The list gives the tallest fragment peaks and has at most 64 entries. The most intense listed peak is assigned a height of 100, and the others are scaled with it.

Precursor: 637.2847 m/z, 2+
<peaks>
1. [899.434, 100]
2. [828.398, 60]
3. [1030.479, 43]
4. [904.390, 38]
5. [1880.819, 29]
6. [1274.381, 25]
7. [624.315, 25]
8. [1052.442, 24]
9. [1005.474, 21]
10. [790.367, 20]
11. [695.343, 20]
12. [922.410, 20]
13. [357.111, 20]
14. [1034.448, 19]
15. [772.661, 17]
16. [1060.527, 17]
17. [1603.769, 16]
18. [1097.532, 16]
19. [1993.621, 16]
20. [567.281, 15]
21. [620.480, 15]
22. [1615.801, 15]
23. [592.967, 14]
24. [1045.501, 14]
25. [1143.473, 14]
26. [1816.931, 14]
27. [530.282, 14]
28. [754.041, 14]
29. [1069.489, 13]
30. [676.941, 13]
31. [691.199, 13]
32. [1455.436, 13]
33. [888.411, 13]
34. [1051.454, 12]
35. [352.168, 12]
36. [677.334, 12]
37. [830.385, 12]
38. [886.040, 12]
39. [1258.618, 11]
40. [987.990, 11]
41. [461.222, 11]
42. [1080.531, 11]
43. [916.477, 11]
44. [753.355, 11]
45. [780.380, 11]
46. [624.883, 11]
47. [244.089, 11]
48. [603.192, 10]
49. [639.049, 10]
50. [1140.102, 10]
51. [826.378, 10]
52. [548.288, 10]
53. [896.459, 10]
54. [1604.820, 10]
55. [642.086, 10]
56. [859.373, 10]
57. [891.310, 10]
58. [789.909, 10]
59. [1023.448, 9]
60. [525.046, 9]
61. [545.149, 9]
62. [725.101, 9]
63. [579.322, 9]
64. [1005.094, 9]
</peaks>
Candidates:
- ENMAGKGFSFW (0.99)
Chemical formula: C59H80N14O16S
Precursor error: -3.8 ppm
Matched intensity: 34%
Cleavages seen: 5 of 10
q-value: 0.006
Protein: Signal transducer and activator of transcription 3 (STAT3, P40763)
Location: 552-562
Species: Homo sapiens
Neutral mass: 1272.555 Da
Order taken from the database: E1-N2, G5-S9
Annotated peaks:
<peaks>
1. [899.434, 100] (y8)
2. [828.398, 60] (y7)
3. [1030.479, 43] (y9)
4. [904.390, 38] (b9-H2O)
5. [1880.819, 29] (?)
6. [1274.381, 25] (?)
7. [624.315, 25] (?)
8. [1052.442, 24] (b10-NH3)
9. [1005.474, 21] (?)
10. [790.367, 20] (?)
11. [695.343, 20] (?)
12. [922.410, 20] (b9)
13. [357.111, 20] (b3-H2O)
14. [1034.448, 19] (?)
15. [772.661, 17] (?)
16. [1060.527, 17] (?)
17. [1603.769, 16] (?)
18. [1097.532, 16] (?)
19. [1993.621, 16] (?)
20. [567.281, 15] (?)
21. [620.480, 15] (?)
22. [1615.801, 15] (?)
23. [592.967, 14] (?)
24. [1045.501, 14] (?)
25. [1143.473, 14] (?)
26. [1816.931, 14] (?)
27. [530.282, 14] (?)
28. [754.041, 14] (?)
29. [1069.489, 13] (b10)
30. [676.941, 13] (?)
31. [691.199, 13] (?)
32. [1455.436, 13] (?)
33. [888.411, 13] (?)
34. [1051.454, 12] (b10-H2O)
35. [352.168, 12] (y2)
36. [677.334, 12] (?)
37. [830.385, 12] (?)
38. [886.040, 12] (?)
39. [1258.618, 11] (?)
40. [987.990, 11] (?)
41. [461.222, 11] (?)
42. [1080.531, 11] (?)
43. [916.477, 11] (?)
44. [753.355, 11] (y6-H2O)
45. [780.380, 11] (?)
46. [624.883, 11] (?)
47. [244.089, 11] (b2)
48. [603.192, 10] (?)
49. [639.049, 10] (?)
50. [1140.102, 10] (?)
51. [826.378, 10] (?)
52. [548.288, 10] (?)
53. [896.459, 10] (?)
54. [1604.820, 10] (?)
55. [642.086, 10] (?)
56. [859.373, 10] (?)
57. [891.310, 10] (?)
58. [789.909, 10] (?)
59. [1023.448, 9] (?)
60. [525.046, 9] (?)
61. [545.149, 9] (?)
62. [725.101, 9] (?)
63. [579.322, 9] (?)
64. [1005.094, 9] (?)
</peaks>

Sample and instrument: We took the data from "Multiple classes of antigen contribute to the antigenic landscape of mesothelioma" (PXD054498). The sample originates from Homo sapiens. Recorded for this sample: material: pleural effusion cells; clinical group: epithelioid malignant pleural mesothelioma; extract: HLA class I peptides (W6/32 immunoprecipitation). Sample preparation did not include digestion with a protease. The mass spectrometer was Bruker Daltonics timsTOF series.